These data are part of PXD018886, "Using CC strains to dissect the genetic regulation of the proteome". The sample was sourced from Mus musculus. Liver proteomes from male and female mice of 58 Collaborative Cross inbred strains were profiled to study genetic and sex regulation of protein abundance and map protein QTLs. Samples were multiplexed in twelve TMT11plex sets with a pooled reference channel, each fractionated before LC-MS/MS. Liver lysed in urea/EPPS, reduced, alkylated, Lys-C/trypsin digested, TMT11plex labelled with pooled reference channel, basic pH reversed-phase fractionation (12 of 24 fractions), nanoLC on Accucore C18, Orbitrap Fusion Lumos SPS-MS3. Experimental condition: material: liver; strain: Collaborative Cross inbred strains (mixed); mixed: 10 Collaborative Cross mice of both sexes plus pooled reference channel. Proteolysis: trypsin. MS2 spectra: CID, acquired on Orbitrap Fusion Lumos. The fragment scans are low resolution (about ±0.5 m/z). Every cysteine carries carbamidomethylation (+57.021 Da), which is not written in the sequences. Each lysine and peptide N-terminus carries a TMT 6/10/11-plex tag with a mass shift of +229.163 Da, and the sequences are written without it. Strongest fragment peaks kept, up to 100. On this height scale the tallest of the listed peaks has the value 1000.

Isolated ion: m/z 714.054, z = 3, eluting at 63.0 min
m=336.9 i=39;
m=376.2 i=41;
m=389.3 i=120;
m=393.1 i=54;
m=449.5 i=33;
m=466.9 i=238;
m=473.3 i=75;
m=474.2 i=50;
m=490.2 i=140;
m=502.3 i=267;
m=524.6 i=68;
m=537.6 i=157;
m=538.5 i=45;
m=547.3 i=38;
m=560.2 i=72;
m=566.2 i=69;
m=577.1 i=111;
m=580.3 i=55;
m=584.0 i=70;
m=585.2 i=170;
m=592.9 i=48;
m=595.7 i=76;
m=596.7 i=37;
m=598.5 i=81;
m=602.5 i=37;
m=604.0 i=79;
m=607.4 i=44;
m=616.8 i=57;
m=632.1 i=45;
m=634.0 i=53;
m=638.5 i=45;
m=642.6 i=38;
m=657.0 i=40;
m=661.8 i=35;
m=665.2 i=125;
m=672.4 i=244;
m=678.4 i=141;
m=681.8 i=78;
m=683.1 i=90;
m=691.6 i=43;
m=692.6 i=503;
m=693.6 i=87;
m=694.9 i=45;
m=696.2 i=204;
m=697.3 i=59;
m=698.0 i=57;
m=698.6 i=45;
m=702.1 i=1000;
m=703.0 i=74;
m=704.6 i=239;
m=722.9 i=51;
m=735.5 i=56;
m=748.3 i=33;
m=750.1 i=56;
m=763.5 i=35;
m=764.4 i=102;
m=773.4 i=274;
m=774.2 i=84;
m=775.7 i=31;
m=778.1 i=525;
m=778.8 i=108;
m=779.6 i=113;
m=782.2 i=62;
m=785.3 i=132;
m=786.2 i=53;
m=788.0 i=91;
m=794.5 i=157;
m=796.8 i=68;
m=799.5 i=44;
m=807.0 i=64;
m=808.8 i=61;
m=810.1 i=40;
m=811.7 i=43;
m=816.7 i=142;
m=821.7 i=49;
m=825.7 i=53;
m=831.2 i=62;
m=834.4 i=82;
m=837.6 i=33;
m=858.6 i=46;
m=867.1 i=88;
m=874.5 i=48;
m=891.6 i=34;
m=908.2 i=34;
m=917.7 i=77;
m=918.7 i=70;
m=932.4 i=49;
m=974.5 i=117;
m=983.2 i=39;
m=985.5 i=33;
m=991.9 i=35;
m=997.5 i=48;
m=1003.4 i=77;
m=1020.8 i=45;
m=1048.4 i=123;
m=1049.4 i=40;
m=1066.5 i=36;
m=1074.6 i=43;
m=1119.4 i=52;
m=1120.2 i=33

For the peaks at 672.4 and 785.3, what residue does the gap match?
The gap is 112.9, which matches leucine or isoleucine (L/I), residue mass 113.1.

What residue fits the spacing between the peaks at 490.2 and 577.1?
The peaks are 86.9 apart, matching serine (S) with residue mass 87.0.

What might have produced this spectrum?
TINNLFAAGTETTSTTLR (99%)

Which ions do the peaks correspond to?
| m/z | ion |
|---|---|
| 389.3 | y3 |
| 490.2 | y4 |
| 577.1 | y5 |
| 672.4 | b4 |
| 678.4 | y6 or y13^2+ |
| 773.4 | b13-18^2+ |
| 779.6 | y7 |
| 785.3 | b5 |
| 786.2 | b5 iso1 |
| 974.5 | b17-18^2+ |
| 1066.5 | y10 |
| 1074.6 | b8 |

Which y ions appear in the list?
y3, y4, y5, y7 and y10.

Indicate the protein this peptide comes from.
Cytochrome P450 2C38 (Cyp2c38, P56655), residues 290 to 307 (not unique: other genes encoding it, 1).

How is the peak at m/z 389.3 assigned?
The peak at m/z 389.3 is assigned to y3, which represents the last 3 residues (TLR), charge 1+.